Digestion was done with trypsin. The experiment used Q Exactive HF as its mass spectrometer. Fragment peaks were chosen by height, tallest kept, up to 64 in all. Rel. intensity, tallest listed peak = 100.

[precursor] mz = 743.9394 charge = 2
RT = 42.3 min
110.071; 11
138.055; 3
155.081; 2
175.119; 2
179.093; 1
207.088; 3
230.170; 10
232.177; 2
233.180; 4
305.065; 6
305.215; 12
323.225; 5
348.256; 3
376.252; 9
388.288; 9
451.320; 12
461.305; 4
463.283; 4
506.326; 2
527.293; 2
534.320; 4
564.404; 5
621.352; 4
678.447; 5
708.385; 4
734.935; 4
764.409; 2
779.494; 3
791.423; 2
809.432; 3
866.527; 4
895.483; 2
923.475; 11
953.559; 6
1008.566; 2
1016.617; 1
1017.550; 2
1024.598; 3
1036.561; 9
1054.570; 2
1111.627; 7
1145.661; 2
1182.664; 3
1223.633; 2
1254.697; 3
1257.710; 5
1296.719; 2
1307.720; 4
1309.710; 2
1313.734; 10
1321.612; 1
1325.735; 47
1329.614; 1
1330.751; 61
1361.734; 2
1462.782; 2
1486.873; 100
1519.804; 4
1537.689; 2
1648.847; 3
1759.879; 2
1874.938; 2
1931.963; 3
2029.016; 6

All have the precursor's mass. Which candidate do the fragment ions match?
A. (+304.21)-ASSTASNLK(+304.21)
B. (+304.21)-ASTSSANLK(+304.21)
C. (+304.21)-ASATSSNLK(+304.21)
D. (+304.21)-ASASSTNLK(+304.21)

(+304.21)-ASASSTNLK(+304.21) (D). Count of matched b and y ions: 10 for A, 10 for B, 12 for C and 16 for D.

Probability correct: 99%
Fragment assignments: 305.22 -> whole tag | 348.26 -> a_1 | 376.25 -> b_1 | 451.32 -> y_1 | 463.28 -> b_2 | 506.33 -> a_3 | 534.32 -> b_3 | 564.40 -> y_2 | 621.35 -> b_4 | 678.45 -> y_3 | 708.39 -> b_5 | 734.94 -> p-H2O++ | 779.49 -> y_4 | 791.42 -> b_6-H2O | 809.43 -> b_6 | 866.53 -> y_5 | 895.48 -> a_7 | 923.48 -> b_7 | 953.56 -> y_6 | 1008.57 -> a_8 | 1024.60 -> y_7 | 1036.56 -> b_8 | 1111.63 -> y_8 | 1486.87 -> p